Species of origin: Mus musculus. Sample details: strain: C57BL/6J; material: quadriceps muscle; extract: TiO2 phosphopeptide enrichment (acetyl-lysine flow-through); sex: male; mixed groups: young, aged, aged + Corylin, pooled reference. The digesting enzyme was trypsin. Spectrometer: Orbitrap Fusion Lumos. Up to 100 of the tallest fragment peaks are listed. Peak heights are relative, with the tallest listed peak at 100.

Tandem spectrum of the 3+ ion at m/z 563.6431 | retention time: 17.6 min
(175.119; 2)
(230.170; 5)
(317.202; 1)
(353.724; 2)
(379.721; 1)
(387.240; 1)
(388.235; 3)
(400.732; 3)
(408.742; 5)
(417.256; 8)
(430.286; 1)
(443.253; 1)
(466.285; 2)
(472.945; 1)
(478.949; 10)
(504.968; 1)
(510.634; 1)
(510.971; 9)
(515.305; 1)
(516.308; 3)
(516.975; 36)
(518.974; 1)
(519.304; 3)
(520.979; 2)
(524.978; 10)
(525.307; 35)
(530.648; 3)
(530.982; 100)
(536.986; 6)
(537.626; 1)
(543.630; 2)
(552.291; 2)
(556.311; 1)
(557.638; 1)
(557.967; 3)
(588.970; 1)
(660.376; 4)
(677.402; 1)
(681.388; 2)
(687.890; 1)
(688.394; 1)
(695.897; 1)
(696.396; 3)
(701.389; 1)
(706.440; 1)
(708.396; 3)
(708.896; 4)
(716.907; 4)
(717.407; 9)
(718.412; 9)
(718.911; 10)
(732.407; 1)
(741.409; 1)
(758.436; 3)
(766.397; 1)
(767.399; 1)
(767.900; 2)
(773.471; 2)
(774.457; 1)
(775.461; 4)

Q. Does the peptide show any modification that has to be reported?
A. Yes - a TMT 6/10/11-plex tag on the N-terminus, phosphorylation on S6 and a TMT 6/10/11-plex tag on K9.

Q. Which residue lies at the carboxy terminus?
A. R = arginine.

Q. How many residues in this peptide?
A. Number of residues: 10.

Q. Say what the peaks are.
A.
- y1, 175.119
- tag ion, 230.170
- b1, 317.202
- y4^2, 353.724
- y5-98^2, 388.235
- b5^2, 408.742
- b2, 430.286
- b6-98^2, 443.253
- y6-98^2, 466.285
- parent-98^3, 530.982
- parent-18^3, 557.638
- parent-17^3, 557.967
- b4, 660.376
- y4, 706.440
- y5-98, 775.461

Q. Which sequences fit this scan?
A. (+229.16)-SLTERS(+79.97)SSK(+229.16)R [0.98]

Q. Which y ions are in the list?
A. y1 and y4.

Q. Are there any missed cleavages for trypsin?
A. missed=2; after R5 and K9.

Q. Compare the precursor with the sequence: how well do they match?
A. The calculated value is m/z 563.6414, and the resulting error is +3.0 ppm.

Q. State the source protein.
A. Myomesin 2 (Myom2, Q14BI5), residues 47 to 56.